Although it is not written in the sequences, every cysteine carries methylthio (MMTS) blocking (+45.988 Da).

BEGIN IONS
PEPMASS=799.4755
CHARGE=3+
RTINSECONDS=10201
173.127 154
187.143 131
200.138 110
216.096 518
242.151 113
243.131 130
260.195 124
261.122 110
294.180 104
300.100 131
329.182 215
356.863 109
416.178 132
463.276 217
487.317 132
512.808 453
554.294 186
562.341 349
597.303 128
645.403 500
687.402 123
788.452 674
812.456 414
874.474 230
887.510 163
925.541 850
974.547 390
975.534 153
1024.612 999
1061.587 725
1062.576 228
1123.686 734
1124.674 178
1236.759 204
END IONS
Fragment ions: 1024.612 b10, 925.541 b9, 1123.686 b11, 1061.587 y10, 788.452 y7, 512.808 b10++, 812.456 b8, 974.547 y9, 562.341 b11++, 463.276 b9++, 1236.759 b12, 887.510 y8, 416.178 int(TEAN), 487.317 y4, 187.143 y3++, 260.195 y2, 687.402 y6
Top candidate: ALTRGEALLVVLVSSVTEANIIK
Confidence in the match: near certain, 99%
Also possible: n/a
Mods: none
Calculated monoisotopic mass: 2395.4050 Da
Mass error: -0.1 ppm
Backbone bonds with an ion: 13 of 22
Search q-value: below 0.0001
Protein: Small ribosomal subunit protein eS12 (RPS12, P48589)
Residues: 51-73
Species: Saccharomyces cerevisiae
Precursor neutral mass: 2395.405 Da

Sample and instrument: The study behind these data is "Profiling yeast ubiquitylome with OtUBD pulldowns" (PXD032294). Species: Saccharomyces cerevisiae. The sample: material: whole cell lysate, affinity pulldown eluate; medium: YPD; time: mid-exponential phase. The digest was prepared with trypsin. Acquired on Q Exactive.